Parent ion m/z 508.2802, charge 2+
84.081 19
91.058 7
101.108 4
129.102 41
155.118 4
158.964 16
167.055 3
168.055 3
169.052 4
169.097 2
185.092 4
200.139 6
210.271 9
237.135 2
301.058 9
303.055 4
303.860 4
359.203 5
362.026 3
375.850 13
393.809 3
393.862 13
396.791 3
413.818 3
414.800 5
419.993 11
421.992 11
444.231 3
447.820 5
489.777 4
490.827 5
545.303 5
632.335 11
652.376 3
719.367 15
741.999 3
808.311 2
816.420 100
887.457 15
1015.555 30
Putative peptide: KAPSSSVPSR
Est. probability: 0.99
Not ruled out: none
Formula: C42H74N14O15
Explained intensity: 52%
Backbone bonds with an ion: 6 of 9
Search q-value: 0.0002
Taxon: Nitrososphaera viennensis
Precursor neutral mass: 1014.546 Da
Stretches of unproven order: S6-V7, P8-R10
Matched peaks: 84.081 immonium K-NH3; 101.108 a1+; 200.139 b2+; 359.203 y3+; 444.231 y9++; 545.303 y5+; 632.335 y6+; 719.367 y7+; 816.420 y8+; 887.457 y9+; 1015.555 prec+

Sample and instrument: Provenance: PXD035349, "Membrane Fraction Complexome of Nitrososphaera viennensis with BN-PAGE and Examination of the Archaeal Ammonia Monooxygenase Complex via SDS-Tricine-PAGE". The analysed material came from Nitrososphaera viennensis EN76. Proteins were cut into peptides with trypsin. Tandem mass spectra were obtained on Q Exactive HF. Fragment peaks have been charge-reduced to 1+ wherever their charge could be determined.